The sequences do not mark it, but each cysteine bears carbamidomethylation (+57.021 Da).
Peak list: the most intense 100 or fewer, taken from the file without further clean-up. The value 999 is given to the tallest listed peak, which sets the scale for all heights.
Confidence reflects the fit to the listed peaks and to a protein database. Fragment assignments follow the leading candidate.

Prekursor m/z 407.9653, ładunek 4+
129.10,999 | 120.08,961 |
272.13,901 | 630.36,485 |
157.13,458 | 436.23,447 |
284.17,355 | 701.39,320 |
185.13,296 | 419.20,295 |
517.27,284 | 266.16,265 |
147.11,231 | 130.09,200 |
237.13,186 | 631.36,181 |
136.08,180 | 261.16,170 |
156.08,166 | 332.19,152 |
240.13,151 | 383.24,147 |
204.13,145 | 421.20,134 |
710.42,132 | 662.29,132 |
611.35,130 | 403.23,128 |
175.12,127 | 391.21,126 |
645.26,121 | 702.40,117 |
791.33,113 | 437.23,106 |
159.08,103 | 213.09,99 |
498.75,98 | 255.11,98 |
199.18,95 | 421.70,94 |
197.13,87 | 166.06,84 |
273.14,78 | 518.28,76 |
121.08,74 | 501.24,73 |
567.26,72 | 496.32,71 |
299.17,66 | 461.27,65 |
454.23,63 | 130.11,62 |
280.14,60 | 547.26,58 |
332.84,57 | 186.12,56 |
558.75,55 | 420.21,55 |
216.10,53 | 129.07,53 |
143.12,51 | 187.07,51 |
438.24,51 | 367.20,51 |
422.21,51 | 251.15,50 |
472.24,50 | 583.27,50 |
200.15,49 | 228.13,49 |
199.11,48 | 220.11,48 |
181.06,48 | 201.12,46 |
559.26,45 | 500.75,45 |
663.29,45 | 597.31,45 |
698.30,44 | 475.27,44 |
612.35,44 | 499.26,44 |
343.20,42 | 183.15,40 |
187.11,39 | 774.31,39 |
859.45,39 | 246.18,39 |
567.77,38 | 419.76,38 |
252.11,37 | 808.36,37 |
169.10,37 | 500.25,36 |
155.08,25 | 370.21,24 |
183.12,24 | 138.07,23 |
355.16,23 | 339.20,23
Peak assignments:
147.11,y1 +K
284.17,y2 +H
383.24,y3 +V
496.32,y4 +I
611.35,y5 +D
710.42,y6 +V
419.76,y7^2 +K
272.13,b2 +RD
419.20,b3 +F
547.26,b4 +Q
662.29,b5 +D
791.33,b6 +E
567.26,b9^2 +KVD
129.10,y1-18
130.09,y1-17
266.16,y2-18
475.27,y8-18^2
597.31,y10-17^2
255.11,b2-17
645.26,b5-17
774.31,b6-17
500.75,b8-18^2
558.75,b9-17^2
391.21,a3
343.20,internal KVD
472.24,internal DEKV
120.08,imm F
121.08,imm F iso1
130.11,y1-18 iso1
273.14,b2 iso1
420.21,b3 iso1
559.26,b9-17^2 iso1
612.35,y5 iso1
663.29,b5 iso1
Top hit: RDFQDEKVDIVHK
Confidence: 0.99
Competing matches: nothing close
Modified residues: none | Elemental formula: C71H113N21O23 | Error: +0.2 ppm | Cleavages seen: 11 of 12 | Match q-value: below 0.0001 | From protein: Eukaryotic translation initiation factor 4C (PHATRDRAFT_8976, B7FP79) | Protein positions: 77-89 | Organism: Phaeodactylum tricornutum | Measured neutral mass: 1627.832 Da | Order not shown by the fragments: R1-D2

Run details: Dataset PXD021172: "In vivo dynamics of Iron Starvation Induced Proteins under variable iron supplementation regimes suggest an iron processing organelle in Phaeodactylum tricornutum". The biological source of the sample is Phaeodactylum tricornutum. Conditions of this sample: material: cells. Protein cleavage by trypsin. Which instrument? Q Exactive Plus.